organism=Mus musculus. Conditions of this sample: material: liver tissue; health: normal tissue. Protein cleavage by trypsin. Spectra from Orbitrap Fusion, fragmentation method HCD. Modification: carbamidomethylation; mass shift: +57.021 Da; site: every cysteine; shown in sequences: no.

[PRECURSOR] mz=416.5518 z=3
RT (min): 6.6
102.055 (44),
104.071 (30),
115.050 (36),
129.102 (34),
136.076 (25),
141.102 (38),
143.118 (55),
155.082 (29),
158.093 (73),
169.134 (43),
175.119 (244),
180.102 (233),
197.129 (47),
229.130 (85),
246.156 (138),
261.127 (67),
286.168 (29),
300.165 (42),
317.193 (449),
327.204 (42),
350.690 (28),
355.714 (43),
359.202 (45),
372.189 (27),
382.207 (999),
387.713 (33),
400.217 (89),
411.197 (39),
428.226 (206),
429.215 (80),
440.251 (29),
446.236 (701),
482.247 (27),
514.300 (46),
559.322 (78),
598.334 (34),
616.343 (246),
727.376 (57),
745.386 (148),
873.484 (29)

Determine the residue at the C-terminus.
The residue is arginine (R).

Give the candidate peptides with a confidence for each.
{"LM(ox)K(gg)EGLEAAR": 0.99}

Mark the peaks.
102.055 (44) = E immonium,
104.071 (30) = unknown,
115.050 (36) = unknown,
129.102 (34) = unknown,
136.076 (25) = unknown,
141.102 (38) = unknown,
143.118 (55) = unknown,
155.082 (29) = unknown,
158.093 (73) = y(1)-NH3,
169.134 (43) = unknown,
175.119 (244) = y(1),
180.102 (233) = unknown,
197.129 (47) = b(2)-CH4SO,
229.130 (85) = y(2)-NH3,
246.156 (138) = y(2),
261.127 (67) = b(2),
286.168 (29) = unknown,
300.165 (42) = y(3)-NH3,
317.193 (449) = y(3),
327.204 (42) = unknown,
350.690 (28) = unknown,
355.714 (43) = unknown,
359.202 (45) = unknown,
372.189 (27) = int(K(gg)E),
382.207 (999) = unknown,
387.713 (33) = unknown,
400.217 (89) = unknown,
411.197 (39) = unknown,
428.226 (206) = y(4)-H2O,
429.215 (80) = unknown,
440.251 (29) = unknown,
446.236 (701) = y(4),
482.247 (27) = unknown,
514.300 (46) = unknown,
559.322 (78) = y(5),
598.334 (34) = y(6)-H2O,
616.343 (246) = y(6),
727.376 (57) = y(7)-H2O,
745.386 (148) = y(7),
873.484 (29) = unknown

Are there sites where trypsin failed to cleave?
There are none.